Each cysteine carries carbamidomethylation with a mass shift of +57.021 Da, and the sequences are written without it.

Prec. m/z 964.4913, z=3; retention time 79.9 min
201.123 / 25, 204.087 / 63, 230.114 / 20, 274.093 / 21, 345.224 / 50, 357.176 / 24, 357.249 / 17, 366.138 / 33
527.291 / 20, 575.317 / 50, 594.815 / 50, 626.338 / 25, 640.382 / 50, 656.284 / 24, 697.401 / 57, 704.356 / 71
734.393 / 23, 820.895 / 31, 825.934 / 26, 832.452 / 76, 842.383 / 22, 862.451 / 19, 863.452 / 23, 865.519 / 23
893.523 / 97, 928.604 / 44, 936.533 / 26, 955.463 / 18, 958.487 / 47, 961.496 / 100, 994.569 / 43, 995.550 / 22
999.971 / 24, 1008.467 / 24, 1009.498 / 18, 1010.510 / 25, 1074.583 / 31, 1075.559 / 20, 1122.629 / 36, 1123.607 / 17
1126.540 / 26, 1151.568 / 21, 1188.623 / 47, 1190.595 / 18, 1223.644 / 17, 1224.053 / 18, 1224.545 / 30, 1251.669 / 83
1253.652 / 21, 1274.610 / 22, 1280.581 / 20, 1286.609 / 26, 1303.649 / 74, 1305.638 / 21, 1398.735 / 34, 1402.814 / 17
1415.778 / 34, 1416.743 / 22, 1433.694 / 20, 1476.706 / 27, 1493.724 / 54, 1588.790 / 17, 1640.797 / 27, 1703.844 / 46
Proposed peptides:
  LREQLGPVTQEFW[Trp->Kynurenin]DNLEKETEGLR (prob. 90%)
Elemental formula: C126H199N35O43; Mass error: +2.1 ppm; Bond coverage: 16 of 23; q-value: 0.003; Protein: Apolipoprotein A-I (APOA1, P02647); Position in protein: 84-107; Neutral mass: 2890.452 Da; Order not fixed by the main ion series: L1-Q4, P7-V8, T20-E21, G22-R24
Annotation: 201.123 internal VT | 230.114 internal TQ | 345.224 y3 | 357.176 internal NLE | 527.291 b4 | 575.317 y5 | 594.815 y10^2 | 626.338 b11^2 | 640.382 b5 | 697.401 b6 | 704.356 y6 | 820.895 y13^2 | 832.452 y7 | 893.523 b8 | 958.487 precursor-H2O^3 | 961.496 y8 | 994.569 b9 | 999.971 y16^2 | 1074.583 y9 | 1122.629 b10 | 1126.540 y19^2 | 1188.623 y10 | 1251.669 b11 | 1286.609 y11-NH3 | 1303.649 y11 | 1398.735 b12 | 1476.706 y12-NH3 | 1493.724 y12 | 1588.790 b13 | 1640.797 y13 | 1703.844 b14

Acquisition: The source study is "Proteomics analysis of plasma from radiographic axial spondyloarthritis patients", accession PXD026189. The sample was obtained from Homo sapiens. Sample details: material: depleted plasma; treatment: adalimumab; clinical group: axial spondyloarthritis, non-responder. The protease used was trypsin. The mass spectrometer was Q Exactive HF.